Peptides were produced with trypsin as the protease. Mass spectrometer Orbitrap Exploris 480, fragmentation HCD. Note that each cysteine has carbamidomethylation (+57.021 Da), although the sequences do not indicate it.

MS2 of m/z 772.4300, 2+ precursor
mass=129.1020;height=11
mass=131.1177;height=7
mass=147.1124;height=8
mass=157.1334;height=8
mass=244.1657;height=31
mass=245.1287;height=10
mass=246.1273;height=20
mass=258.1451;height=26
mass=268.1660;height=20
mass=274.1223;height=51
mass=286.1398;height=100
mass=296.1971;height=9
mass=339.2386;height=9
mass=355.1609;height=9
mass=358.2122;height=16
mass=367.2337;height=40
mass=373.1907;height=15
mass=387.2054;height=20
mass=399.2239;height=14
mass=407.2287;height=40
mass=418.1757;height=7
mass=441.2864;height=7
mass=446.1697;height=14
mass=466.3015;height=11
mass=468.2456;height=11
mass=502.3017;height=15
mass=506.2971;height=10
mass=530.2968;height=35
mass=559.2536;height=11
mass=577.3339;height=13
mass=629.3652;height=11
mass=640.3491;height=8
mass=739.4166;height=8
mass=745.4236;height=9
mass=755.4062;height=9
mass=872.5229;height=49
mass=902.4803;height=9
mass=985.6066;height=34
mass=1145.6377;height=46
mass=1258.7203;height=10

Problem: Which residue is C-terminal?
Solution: Residue: lysine (K).

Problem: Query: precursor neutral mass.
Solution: 1542.845 Da, calculated as (m/z − 1.00728) × 2.

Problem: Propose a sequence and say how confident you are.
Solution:
- DGIICIVPVAVYPK, probability 99%

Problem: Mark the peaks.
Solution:
mz,ion
129.1020,y1-H2O
147.1124,y1
244.1657,y2
246.1273,IC-CO internal
258.1451,a3
268.1660,PVA internal
274.1223,IC internal
286.1398,b3
296.1971,VPV internal
367.2337,VPVA internal
373.1907,CIV internal
387.2054,IIC internal
399.2239,b4
407.2287,y3
506.2971,y4
530.2968,PVAVY internal
559.2536,b5
577.3339,y5
872.5229,y8
985.6066,y9
1145.6377,y10
1258.7203,y11

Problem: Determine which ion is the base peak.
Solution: The peak at m/z 286.1398 belongs to b3, i.e. the first 3 residues (DGI), charge 1+.

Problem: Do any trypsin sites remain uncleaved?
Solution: No missed sites.

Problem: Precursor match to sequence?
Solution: Against the calculated m/z of 772.4313, the error is -1.6 ppm.

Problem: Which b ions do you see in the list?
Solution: b3, b4 and b5.